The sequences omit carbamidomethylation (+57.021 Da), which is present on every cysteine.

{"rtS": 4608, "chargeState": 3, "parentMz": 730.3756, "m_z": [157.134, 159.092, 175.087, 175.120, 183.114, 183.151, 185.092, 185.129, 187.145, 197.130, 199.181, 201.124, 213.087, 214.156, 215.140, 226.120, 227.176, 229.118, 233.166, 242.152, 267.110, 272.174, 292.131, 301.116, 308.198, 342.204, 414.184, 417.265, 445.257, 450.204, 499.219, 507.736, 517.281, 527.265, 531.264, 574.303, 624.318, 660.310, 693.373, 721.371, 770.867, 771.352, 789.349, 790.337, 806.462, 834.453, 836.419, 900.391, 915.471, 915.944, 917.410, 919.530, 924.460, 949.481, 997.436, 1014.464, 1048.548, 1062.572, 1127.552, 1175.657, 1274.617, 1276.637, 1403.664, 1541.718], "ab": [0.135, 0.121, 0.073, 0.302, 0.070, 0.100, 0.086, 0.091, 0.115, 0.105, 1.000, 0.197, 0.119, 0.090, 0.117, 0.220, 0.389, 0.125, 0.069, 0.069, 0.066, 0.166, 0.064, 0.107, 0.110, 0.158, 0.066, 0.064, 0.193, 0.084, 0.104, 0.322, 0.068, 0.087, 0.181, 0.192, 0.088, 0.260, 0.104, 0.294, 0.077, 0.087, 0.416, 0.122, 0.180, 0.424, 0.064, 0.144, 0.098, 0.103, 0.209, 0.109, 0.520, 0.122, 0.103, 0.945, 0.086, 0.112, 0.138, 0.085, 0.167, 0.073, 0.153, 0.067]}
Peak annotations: 175.120 -> y1+ +R; 531.264 -> y4+ +NNQ; 660.310 -> y5+ +E; 789.349 -> y6+ +E; 917.410 -> y7+ +Q; 1014.464 -> y8+ +P; 507.736 -> y8++; 1127.552 -> y9+ +L; 1274.617 -> y10+ +F; 1403.664 -> y11+ +E; 770.867 -> y12++ +H; 924.460 -> y15++ +PPL; 227.176 -> b2+ +LL; 342.204 -> b3+ +D; 1062.572 -> b9+; 1175.657 -> b10+ +L; 900.391 -> y7-NH3+; 450.204 -> y7-H2O++; 997.436 -> y8-NH3+; 499.219 -> y8-NH3++; 915.944 -> y15-NH3++; 199.181 -> a2+; 185.092 -> internal-DP-CO; 201.124 -> internal-LD-CO; 213.087 -> internal-DP; 226.120 -> internal-PQ; 229.118 -> internal-LD; 267.110 -> internal-HE; 308.198 -> internal-PPL; 445.257 -> internal-PPLH; 527.265 -> internal-LHEF; 574.303 -> internal-PPLHE; 624.318 -> internal-PLHEF; 721.371 -> internal-PPLHEF
Candidates, best first:
  LLDPPLHEFLPQEENNQR	99%
PTMs: none
Calculated monoisotopic mass: 2188.0913 Da
Precursor error: +6.2 ppm
Matched intensity: 71%
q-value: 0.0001
Protein: Pyruvate, phosphate dikinase (ppsA, Q1Q177)
Protein's organism: Kuenenia stuttgartiensis
Neutral mass: 2188.105 Da

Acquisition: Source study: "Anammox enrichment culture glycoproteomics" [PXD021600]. Species listed for the study: Candidatus Kuenenia stuttgartensis and Candidatus Brocadia sapporoensis. The sample: material: enrichment culture biomass. Protein cleavage by trypsin. Instrument = Q Exactive; fragmentation = HCD.